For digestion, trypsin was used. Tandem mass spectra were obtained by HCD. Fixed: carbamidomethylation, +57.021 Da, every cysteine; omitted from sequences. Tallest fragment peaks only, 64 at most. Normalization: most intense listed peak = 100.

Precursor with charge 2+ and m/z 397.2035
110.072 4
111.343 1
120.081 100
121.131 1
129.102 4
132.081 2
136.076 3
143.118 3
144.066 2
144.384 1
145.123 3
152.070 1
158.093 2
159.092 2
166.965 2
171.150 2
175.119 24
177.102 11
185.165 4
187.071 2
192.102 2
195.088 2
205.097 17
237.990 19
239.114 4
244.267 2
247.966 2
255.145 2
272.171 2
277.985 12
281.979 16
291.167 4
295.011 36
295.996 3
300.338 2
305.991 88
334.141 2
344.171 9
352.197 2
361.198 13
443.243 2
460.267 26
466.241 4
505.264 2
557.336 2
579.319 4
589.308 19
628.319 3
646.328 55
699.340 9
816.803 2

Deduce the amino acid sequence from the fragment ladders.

A precursor at m/z 397.2035 with charge 2+ means a neutral mass of 792.392 Da.

Stepping through the y ions from the C-terminus, beginning from water plus a proton (19.018):
y1 175.119: +156.101 = R
y2 361.198: +186.079 = W
y3 460.267: +99.069 = V
y4 589.308: +129.041 = E
y5 646.328: +57.020 = G
End of the y ladder to MH+: 147.07 = F

Take a proton (1.007) as the start and read the b series from the N-terminus:
b2 205.097: +204.090 = a gap consistent with F + G
b3 334.141: +129.044 = E
Last b ion to MH+ minus water: 441.25 = an open gap

FGEVWR is the matched peptide, and its calculated mass is 792.392 Da.

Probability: 0.99
Peak annotations: immonium F (120.081); y1-NH3 (158.093); immonium W (159.092); y1 (175.119); a2 (177.102); int(GE) (187.071); b2 (205.097); b3 (334.141); y2-NH3 (344.171); y2 (361.198); y3-NH3 (443.243); y3 (460.267); y4 (589.308); y5-H2O (628.319); y5 (646.328)